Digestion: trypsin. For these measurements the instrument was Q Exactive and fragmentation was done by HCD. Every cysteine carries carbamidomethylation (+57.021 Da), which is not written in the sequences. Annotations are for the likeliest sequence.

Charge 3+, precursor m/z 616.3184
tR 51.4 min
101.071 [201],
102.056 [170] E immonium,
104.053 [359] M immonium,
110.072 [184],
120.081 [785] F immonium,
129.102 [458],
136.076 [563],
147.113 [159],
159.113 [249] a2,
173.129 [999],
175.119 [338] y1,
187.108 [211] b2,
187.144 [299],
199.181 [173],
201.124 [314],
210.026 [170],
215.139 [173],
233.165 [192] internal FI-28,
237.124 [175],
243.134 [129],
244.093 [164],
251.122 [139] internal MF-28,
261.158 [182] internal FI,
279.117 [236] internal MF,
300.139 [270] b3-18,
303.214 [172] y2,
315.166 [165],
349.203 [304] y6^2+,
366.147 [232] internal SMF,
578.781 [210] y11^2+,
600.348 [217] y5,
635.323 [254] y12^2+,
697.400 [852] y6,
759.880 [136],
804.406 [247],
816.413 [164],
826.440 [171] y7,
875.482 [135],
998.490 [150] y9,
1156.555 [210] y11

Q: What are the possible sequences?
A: VSMFILGTGDEPPAEKR
ID confidence: 0.99

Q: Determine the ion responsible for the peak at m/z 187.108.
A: That's b2 at m/z 187.108, in other words the first 2 residues (VS), charge 1+.